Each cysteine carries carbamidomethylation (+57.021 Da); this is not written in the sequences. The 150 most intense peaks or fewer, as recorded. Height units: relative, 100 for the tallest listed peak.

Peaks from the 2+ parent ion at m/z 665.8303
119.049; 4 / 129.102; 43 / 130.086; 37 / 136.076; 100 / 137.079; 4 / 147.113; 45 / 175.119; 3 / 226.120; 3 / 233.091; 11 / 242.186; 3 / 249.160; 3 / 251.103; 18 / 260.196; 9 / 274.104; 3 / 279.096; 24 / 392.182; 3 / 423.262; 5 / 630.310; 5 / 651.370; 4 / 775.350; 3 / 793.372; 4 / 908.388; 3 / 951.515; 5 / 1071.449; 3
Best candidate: YDTGDKLDYIK, near certain, 99%
Formula: C60H91N13O21
Monoisotopic mass: 1329.6452 Da
Backbone bonds with an ion: 7 of 10
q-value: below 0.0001
Fragment assignments:
- 136.076: immonium Y
- 147.113: y_1
- 129.102: y_1-H2O
- 130.086: y_1-NH3
- 279.096: b_2
- 251.103: a_2
- 260.196: y_2
- 423.262: y_3
- 951.515: y_8
- 137.079: immonium Y iso1
- 651.370: y_5
- 793.372: b_7
- 392.182: int. LDY
- 775.350: b_7-H2O
- 908.388: b_8
- 1071.449: b_9
- 274.104: int. DTG
- 242.186: y_2-H2O

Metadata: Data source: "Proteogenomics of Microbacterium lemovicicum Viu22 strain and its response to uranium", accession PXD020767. This one is from Microbacterium sp. LEw-1055. The sample: strain: Viu22. The proteins had been digested by trypsin. Source instrument: Q Exactive HF.